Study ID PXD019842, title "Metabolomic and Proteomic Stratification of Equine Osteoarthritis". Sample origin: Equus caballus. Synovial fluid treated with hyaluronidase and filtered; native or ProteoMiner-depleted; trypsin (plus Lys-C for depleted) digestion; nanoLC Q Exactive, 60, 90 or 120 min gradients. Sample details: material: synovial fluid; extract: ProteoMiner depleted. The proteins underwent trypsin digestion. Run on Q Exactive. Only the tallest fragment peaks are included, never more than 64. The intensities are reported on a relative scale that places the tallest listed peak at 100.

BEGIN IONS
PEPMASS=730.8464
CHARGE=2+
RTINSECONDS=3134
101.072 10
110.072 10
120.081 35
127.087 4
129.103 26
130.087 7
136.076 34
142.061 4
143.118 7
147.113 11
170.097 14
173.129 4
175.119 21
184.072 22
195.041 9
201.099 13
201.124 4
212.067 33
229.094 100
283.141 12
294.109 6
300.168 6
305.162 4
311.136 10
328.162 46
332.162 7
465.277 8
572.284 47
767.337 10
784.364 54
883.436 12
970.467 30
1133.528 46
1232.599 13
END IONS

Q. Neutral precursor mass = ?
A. 1459.678 Da [(m/z − 1.00728) × 2].

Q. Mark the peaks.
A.
mz,ion
175.119,y1+
572.284,y4+
784.364,y6+
883.436,y7+
970.467,y8+
1133.528,y9+
1232.599,y10+
229.094,b2+
328.162,b3+
305.162,y2-NH3+
767.337,y6-NH3+
212.067,b2-NH3+
311.136,b3-NH3+
201.099,a2+
300.168,a3+
120.081,F immonium
136.076,Y immonium

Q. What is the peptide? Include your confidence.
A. NNVYSVPDSYFR (0.99)

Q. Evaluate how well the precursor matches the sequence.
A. The error is +3.5 ppm, given a calculated m/z of 730.8439.

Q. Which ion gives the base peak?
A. That peak, m/z 229.094, is b2+: the first 2 residues (NN), charge 1+.

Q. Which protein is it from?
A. Fibromodulin (FMOD, A0A9L0QXV6), residues 254 to 265.

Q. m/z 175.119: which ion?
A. You are looking at y1+ at m/z 175.119, which corresponds to the last residue (R), charge 1+.